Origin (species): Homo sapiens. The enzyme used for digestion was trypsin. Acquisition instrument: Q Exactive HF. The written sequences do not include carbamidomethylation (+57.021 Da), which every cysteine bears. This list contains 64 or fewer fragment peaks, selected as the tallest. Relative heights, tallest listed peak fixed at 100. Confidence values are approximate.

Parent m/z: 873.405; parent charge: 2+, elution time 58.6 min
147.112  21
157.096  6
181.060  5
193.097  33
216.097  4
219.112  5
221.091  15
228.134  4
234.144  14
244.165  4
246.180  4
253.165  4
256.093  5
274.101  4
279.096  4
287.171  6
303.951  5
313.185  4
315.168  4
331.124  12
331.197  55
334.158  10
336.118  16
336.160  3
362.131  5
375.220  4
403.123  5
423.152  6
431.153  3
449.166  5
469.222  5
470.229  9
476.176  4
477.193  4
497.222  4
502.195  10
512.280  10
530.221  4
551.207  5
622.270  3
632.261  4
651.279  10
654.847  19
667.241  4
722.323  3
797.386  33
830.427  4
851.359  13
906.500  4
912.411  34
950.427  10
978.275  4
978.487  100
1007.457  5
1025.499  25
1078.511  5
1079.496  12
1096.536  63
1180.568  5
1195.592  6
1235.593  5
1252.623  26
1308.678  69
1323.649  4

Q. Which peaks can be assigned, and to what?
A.
147.112: y1
246.180: y2
375.220: y3
512.280: y4
797.386: y7
912.411: y8
1025.499: y9
1096.536: y10
1195.592: y11
1252.623: y12
1323.649: y13
221.091: b2
336.118: b3
423.152: b4
551.207: b6
1235.593: y12-NH3
476.176: b5-H2O
632.261: b7-H2O
193.097: a2
157.096: int(GV)
216.097: int(SAG)
228.134: int(AGV)
256.093: int(DSA-H2O)
274.101: int(DSA)
279.096: int(YD)
331.124: int(DSAG)

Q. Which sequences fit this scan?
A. {"GYDSAGVAIDGNNHEVK": "99%"}

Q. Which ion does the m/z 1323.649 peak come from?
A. m/z 1323.649 is due to y13, that is, the last 13 residues (AGVAIDGNNHEVK), charge 1+.

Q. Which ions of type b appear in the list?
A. b2, b3, b4 and b6.

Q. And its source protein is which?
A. Glutamine--fructose-6-phosphate aminotransferase [isomerizing] 2 (GFPT2, O94808), residues 34 to 50.